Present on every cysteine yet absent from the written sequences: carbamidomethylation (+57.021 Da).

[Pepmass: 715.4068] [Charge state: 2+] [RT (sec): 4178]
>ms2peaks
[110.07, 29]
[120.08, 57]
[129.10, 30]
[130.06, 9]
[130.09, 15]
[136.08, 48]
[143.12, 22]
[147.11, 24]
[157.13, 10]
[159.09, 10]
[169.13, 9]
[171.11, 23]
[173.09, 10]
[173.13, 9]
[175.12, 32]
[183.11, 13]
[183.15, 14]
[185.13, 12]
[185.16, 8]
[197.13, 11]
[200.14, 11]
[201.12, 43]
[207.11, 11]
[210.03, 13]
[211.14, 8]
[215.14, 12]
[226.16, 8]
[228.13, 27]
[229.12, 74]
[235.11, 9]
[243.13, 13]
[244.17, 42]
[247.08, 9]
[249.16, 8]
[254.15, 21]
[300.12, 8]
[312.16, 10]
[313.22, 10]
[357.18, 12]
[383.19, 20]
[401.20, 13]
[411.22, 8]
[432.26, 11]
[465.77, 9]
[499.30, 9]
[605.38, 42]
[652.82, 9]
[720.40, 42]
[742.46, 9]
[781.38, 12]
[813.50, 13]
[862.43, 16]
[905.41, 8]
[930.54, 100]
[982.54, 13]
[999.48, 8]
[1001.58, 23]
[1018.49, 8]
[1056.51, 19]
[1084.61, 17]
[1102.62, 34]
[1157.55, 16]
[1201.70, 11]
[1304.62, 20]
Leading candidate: VEVTAPLN[Deamidated]GFLLR
ID confidence: 99%
Theoretical neutral mass: 1428.7977 Da
Precursor error: +1.0 ppm
Explained intensity: 43%
Source protein: Ribosome hibernation promoting factor (raiA, A0A857DK96)
Position in protein: 50-62
Organism: Dehalobacter restrictus
Stretches of unproven order: V1-E2, P6-L7, G9-L12
Peak assignments:
175.12 y(1)
605.38 y(5)
720.40 y(6)
930.54 y(8)
465.77 y(8)(2+)
1001.58 y(9)
1102.62 y(10)
1201.70 y(11)
229.12 b(2)
1084.61 y(10)-H2O
411.22 b(4)-H2O
201.12 a(2)
383.19 PLN[Deamidated]G internal
401.20 EVTA internal
120.08 immonium F

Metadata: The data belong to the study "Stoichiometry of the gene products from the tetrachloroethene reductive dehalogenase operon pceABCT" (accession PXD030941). Source organism: Dehalobacter restrictus. Proteins were digested with trypsin. Instrument = Orbitrap Exploris 480; fragmentation = HCD.